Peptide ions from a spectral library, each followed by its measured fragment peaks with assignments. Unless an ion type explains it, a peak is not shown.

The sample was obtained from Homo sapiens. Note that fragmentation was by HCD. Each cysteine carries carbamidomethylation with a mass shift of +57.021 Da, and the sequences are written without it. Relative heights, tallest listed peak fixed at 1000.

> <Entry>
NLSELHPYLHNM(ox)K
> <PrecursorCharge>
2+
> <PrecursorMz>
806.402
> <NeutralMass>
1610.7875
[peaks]
m/z 110.071 (I=1000) "H immonium"
m/z 129.102 (I=169) "y1-18"
m/z 130.086 (I=54) "y1-17"
m/z 147.113 (I=59) "y1"
m/z 200.139 (I=965) "a2"
m/z 211.108 (I=61) "b2-17"
m/z 217.082 (I=131) "int. SE"
m/z 223.155 (I=79) "int. LH-28"
m/z 228.134 (I=555) "b2"
m/z 230.150 (I=72) "y2-64"
m/z 235.119 (I=53) "int. HP"
m/z 251.150 (I=147) "int. LH"
m/z 252.109 (I=113) "int. HN"
m/z 261.123 (I=48) "int. PY"
m/z 262.085 (I=50) "int. NM(ox)"
m/z 294.148 (I=114) "y2"
m/z 297.156 (I=180) "b3-18"
m/z 312.155 (I=51) "int. LSE-18"
m/z 315.166 (I=82) "b3"
m/z 330.166 (I=103) "int. LSE"
m/z 344.193 (I=151) "y3-64"
m/z 365.193 (I=40) "int. LHN"
m/z 374.207 (I=58) "int. PYL"
m/z 380.191 (I=36) "int. ELH"
m/z 391.165 (I=37) "y3-17"
m/z 408.191 (I=127) "y3"
m/z 426.198 (I=230) "b4-18"
m/z 444.209 (I=162) "b4"
m/z 467.226 (I=70) "int. SELH"
m/z 481.251 (I=152) "y4-64"
m/z 511.265 (I=126) "int. LHPY"
m/z 529.298 (I=34) "a5"
m/z 545.249 (I=122) "y4"
m/z 557.293 (I=61) "b5"
m/z 594.335 (I=96) "y5-64"
m/z 625.309 (I=133) "int. PYLHN"
m/z 658.335 (I=53) "y5"
m/z 666.357 (I=98) "a6"
m/z 694.353 (I=142) "b6"
m/z 757.401 (I=55) "y6-64"
m/z 821.398 (I=44) "y6"
m/z 854.453 (I=479) "y7-64"
m/z 918.451 (I=241) "y7"
m/z 991.511 (I=75) "y8-64"
m/z 1055.505 (I=32) "y8"
m/z 1067.553 (I=49) "b9"
m/z 1320.662 (I=36) "y11-64"
Chance of being right: 99%

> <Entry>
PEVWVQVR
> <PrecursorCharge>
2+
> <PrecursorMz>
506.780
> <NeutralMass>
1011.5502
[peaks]
m/z 158.092 (I=35) "y1-17"
m/z 159.092 (I=55) "W immonium"
m/z 175.119 (I=221) "y1"
m/z 199.108 (I=668) "a2"
m/z 200.139 (I=16) "int. VQ-28"
m/z 227.102 (I=1000) "b2"
m/z 228.134 (I=38) "int. VQ"
m/z 257.160 (I=43) "y2-17"
m/z 258.160 (I=52) "int. VW-28"
m/z 274.187 (I=57) "y2"
m/z 286.155 (I=76) "int. VW"
m/z 326.172 (I=190) "b3"
m/z 384.234 (I=12) "y3-18"
m/z 385.218 (I=56) "y3-17"
m/z 402.246 (I=113) "y3"
m/z 414.213 (I=19) "int. WVQ"
m/z 501.314 (I=283) "y4"
m/z 513.278 (I=12) "int. VWVQ"
m/z 670.368 (I=13) "y5-17"
m/z 687.393 (I=684) "y5"
m/z 786.461 (I=750) "y6"
m/z 897.488 (I=41) "y7-18"
m/z 898.479 (I=12) "y7-17"
m/z 915.503 (I=417) "y7"
Chance of being right: 90%

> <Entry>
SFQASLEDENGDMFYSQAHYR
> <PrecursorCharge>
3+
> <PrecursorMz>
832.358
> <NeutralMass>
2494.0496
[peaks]
m/z 101.071 (I=542) "Q immonium"
m/z 104.054 (I=72) "M immonium"
m/z 110.072 (I=533) "H immonium"
m/z 120.081 (I=362) "F immonium"
m/z 136.076 (I=153) "Y immonium"
m/z 175.119 (I=360) "y1"
m/z 207.113 (I=1000) "a2"
m/z 235.108 (I=312) "b2"
m/z 338.184 (I=237) "y2"
m/z 363.166 (I=225) "b3"
m/z 434.203 (I=79) "b4"
m/z 475.240 (I=225) "y3"
m/z 546.280 (I=213) "y4"
m/z 674.339 (I=118) "y5"
m/z 744.343 (I=60) "y6-17"
m/z 761.370 (I=463) "y6"
m/z 924.433 (I=471) "y7"
m/z 931.375 (I=60) "y15^2+"
m/z 1031.430 (I=58) "y17^2+"
m/z 1071.503 (I=337) "y8"
m/z 1202.537 (I=304) "y9"
m/z 1317.581 (I=112) "y10"
m/z 1374.592 (I=189) "y11"
m/z 1488.630 (I=141) "y12"
Chance of being right: 99%